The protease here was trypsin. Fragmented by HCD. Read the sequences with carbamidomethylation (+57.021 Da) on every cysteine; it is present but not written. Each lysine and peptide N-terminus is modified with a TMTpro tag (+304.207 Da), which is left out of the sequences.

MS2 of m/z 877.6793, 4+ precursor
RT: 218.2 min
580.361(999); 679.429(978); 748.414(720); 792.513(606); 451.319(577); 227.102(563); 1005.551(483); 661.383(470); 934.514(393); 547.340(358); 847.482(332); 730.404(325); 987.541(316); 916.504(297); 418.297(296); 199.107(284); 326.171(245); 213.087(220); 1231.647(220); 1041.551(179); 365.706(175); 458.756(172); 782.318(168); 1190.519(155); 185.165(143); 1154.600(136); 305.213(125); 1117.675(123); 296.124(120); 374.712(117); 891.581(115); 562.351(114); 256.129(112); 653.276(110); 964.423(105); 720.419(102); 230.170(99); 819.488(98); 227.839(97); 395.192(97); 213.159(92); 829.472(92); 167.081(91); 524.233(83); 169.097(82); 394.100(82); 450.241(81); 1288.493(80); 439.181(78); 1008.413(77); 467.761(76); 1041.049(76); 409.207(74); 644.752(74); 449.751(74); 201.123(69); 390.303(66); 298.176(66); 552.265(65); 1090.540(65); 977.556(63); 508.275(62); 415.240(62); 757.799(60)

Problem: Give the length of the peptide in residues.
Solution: 25 residues.

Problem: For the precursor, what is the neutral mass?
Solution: By the relation M = (m/z − 1.00728) × 4, M is 3506.688 Da.

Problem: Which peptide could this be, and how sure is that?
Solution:
1. LENSVSAPEPDIS[+79.9663]EEELS[+79.9663]PEVIVEK - 99%

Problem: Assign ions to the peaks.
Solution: 169.10 = int(AP) | 185.17 = int(VI-CO) | 199.11 = int(PE-CO) | 213.09 = int(PD) | 213.16 = int(VI) | 227.10 = int(PE) | 256.13 = int(SAP) | 305.21 = intact tag | 326.17 = int(PDI) | 390.30 = a1 | 394.10 = int(S[+79.9663]PE) | 395.19 = int(APEP) | 418.30 = b1 | 439.18 = int(PEPD) | 451.32 = y1 | 547.34 = b2 | 552.27 = int(PEPDI) | 562.35 = y2-H2O | 580.36 = y2 | 661.38 = b3 | 679.43 = y3 | 720.42 = a4 | 730.40 = b4-H2O | 748.41 = b4 | 792.51 = y4 | 819.49 = a5 | 829.47 = b5-H2O | 847.48 = b5 | 891.58 = y5 | 916.50 = b6-H2O | 934.51 = b6 | 977.56 = a7 | 987.54 = b7-H2O | 1005.55 = b7 | 1117.68 = y7 | 1231.65 = b9

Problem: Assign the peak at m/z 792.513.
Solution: The ion observed at m/z 792.513 is y4. It represents the last 4 residues (IVEK), charge 1+.

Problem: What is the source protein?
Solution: Zinc finger protein 184 (ZNF184, Q99676), residues 105 to 129.

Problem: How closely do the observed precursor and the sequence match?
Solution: The m/z calculates to 877.6787, so the error is +0.7 ppm.